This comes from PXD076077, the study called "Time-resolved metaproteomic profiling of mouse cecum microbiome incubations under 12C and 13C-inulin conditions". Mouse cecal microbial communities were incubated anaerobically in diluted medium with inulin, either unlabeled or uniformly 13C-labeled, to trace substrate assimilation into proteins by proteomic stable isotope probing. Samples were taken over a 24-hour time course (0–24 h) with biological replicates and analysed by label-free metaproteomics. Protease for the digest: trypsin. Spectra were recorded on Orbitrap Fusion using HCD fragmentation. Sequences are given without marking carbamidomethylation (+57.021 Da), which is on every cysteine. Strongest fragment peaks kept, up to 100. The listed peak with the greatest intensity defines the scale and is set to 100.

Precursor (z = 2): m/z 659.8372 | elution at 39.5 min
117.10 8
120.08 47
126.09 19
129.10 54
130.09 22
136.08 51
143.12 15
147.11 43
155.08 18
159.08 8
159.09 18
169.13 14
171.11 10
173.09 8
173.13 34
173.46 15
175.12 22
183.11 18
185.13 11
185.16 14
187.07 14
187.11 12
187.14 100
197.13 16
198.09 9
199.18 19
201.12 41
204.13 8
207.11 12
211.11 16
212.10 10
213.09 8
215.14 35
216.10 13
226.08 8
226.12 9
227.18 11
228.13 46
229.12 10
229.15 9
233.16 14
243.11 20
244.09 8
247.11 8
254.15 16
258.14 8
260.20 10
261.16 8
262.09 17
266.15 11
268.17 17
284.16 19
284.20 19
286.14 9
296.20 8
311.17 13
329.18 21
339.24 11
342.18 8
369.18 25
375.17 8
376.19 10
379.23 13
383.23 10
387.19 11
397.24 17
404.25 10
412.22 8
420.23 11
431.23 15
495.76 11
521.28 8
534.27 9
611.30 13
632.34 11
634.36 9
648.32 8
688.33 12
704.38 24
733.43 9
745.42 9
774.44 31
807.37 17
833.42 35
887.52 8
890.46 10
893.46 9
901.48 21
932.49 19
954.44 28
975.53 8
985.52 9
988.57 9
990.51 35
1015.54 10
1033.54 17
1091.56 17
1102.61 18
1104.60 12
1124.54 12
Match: none found
Precursor neutral mass: 1317.660 Da